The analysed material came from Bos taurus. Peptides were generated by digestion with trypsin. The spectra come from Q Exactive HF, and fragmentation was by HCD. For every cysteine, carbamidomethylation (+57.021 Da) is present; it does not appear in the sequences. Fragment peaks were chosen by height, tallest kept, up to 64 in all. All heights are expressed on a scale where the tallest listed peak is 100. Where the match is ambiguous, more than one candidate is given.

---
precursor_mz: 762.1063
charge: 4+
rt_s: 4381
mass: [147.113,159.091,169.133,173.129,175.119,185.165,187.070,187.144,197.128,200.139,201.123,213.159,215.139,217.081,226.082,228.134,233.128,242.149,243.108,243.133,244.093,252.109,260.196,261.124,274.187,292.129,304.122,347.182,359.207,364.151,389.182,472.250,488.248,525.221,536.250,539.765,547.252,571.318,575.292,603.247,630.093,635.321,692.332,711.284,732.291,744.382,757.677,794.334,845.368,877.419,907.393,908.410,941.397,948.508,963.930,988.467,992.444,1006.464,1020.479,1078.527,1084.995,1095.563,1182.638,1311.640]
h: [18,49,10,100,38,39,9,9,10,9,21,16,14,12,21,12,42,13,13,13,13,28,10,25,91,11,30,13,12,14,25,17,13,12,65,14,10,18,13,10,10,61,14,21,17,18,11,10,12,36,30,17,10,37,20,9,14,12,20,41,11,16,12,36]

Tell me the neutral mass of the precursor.
The m/z less the proton mass (1.00728), all multiplied by 4, is 3044.396 Da.

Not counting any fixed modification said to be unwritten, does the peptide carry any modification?
Yes, the peptide is modified: oxidation on M22.

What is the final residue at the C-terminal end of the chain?
R, that is, arginine.

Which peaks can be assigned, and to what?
[(274.187, "y2"), (536.250, "y4"), (635.321, "y5"), (175.119, "y1"), (877.419, "y7"), (907.393, "b15++"), (252.109, "b2"), (711.284, "b6"), (1020.479, "b17++"), (963.930, "b16++"), (571.318, "y5-CH4SO"), (472.250, "y4-CH4SO"), (347.182, "b3-H2O"), (1006.464, "y8"), (525.221, "b4"), (1084.995, "b18++"), (941.397, "b8"), (794.334, "b7-H2O"), (988.467, "y8-H2O")]

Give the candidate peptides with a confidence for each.
HNLCGETEEEMIRVDILENQVM(+15.99)DVR [very strong, 99%]

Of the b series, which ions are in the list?
b2, b4, b6, b8, b15, b16, b17 and b18.

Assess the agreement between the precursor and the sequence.
With a calculated m/z of 762.1073, the error comes to -1.3 ppm.

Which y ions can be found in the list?
y1, y2, y4, y5, y7 and y8.